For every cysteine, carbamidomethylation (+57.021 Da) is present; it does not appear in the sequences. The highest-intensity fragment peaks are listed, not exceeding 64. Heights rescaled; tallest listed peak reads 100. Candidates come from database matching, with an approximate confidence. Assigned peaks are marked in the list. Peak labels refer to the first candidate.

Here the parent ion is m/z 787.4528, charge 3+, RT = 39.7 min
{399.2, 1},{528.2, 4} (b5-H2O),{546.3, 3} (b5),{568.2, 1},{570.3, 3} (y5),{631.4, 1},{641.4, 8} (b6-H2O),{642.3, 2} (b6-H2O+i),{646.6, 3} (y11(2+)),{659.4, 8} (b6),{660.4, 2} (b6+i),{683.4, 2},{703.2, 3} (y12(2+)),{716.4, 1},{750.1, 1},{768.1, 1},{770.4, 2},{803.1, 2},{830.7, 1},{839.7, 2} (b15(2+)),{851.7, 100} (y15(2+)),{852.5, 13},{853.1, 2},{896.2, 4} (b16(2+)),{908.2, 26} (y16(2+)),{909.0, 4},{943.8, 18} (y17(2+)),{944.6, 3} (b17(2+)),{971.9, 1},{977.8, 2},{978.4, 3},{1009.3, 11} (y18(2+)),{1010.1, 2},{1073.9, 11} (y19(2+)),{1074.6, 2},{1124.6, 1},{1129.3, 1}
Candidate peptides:
1. LTEMALPAELPLREILPAVQR [secure, 99%]
Mods: none
Molecular formula: C106H182N28O30S
Precursor mass error: +2.9 ppm
Explained intensity: 82%
Bonds covered: 10 of 20
Protein match: ESX-3 secretion system protein EccD3 (eccD3, P9WNQ3)
Location: 19-39
Species: Mycobacterium tuberculosis
Precursor neutral mass: 2359.337 Da

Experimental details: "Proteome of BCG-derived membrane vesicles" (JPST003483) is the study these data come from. The origin of the sample is Mycobacterium tuberculosis variant bovis BCG. Vesicle proteins (10 µg) separated by 12% SDS-PAGE, Coomassie stained, 4 gel pieces per lane excised, reduced, alkylated, trypsin in-gel digested; nanoLC-MS/MS on Orbitrap Velos Pro with Advance UHPLC. Recorded for this sample: strain: BCG; material: membrane vesicles; extract: SDS-PAGE in-gel tryptic digest. Protease: trypsin. Recorded on LTQ Orbitrap Velos Pro. Fragments were measured at unit resolution, so match them within 0.5 m/z.